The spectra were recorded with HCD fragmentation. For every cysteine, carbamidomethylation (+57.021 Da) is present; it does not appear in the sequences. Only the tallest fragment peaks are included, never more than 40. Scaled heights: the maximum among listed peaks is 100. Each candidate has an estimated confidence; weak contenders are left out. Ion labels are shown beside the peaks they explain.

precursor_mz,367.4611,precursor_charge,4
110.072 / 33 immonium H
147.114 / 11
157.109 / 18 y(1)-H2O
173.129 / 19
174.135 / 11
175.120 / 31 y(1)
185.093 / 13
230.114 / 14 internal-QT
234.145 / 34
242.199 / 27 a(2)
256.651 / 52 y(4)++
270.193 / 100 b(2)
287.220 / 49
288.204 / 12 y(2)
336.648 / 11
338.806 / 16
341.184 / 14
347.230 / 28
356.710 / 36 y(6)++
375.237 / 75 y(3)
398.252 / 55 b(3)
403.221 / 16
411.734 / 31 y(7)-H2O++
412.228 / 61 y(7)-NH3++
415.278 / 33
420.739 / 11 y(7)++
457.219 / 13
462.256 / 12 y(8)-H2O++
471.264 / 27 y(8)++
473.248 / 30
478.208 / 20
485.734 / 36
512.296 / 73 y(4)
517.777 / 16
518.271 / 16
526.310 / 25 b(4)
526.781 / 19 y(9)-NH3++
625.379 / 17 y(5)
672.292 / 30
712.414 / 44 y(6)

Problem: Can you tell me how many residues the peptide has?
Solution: Residue count: 12.

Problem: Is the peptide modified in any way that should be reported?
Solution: No, none.

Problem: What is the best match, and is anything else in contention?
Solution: RLQQTQSLHSLR, confident, 99%

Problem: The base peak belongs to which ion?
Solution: Peak m/z 270.193 -> b(2): the first 2 residues (RL), charge 1+.

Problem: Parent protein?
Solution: DNA fragmentation factor subunit alpha (DFFA, O00273), residues 296 to 307.

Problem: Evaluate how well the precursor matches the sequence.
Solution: m/z calculated: 367.4601. Resulting error: +2.7 ppm.